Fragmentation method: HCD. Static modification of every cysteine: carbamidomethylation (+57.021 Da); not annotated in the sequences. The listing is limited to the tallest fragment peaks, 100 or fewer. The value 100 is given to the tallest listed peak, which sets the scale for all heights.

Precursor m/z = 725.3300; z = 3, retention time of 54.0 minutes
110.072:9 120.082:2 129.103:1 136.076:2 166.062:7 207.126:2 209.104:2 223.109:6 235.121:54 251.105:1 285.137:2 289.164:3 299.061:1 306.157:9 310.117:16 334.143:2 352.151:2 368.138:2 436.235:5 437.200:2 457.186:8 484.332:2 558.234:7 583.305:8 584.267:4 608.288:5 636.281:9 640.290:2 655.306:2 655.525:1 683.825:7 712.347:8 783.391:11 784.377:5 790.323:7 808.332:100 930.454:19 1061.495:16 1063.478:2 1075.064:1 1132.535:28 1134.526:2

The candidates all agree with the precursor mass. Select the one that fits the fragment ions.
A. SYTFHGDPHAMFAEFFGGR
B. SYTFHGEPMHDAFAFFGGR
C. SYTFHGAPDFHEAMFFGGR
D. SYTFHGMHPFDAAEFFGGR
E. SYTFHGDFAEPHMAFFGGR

A = SYTFHGDPHAMFAEFFGGR. Matched ions (b and y): 13 for A, 6 for B, 6 for C, 8 for D and 8 for E.

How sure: almost certain
Assignments: imm(H) at 110.072 | imm(F) at 120.082 | imm(Y) at 136.076 | internal PH-CO at 207.126 | internal HA at 209.104 | a_2 at 223.109 | internal PH at 235.121 | b_2 at 251.105 | internal FH at 285.137 | y_3 at 289.164 | internal PHA at 306.157 | internal HGD at 310.117 | b_3-H2O at 334.143 | b_3 at 352.151 | y_4 at 436.235 | internal PHAM at 437.200 | internal FHGD at 457.186 | y_5 at 583.305 | internal PHAMF at 584.267 | a_5 at 608.288 | b_5 at 636.281 | internal PHAMFA at 655.306 | y_12++ at 683.825 | y_6 at 712.347 | y_7 at 783.391 | b_7-H2O at 790.323 | b_7 at 808.332 | y_8 at 930.454 | y_9 at 1061.495 | y_10 at 1132.535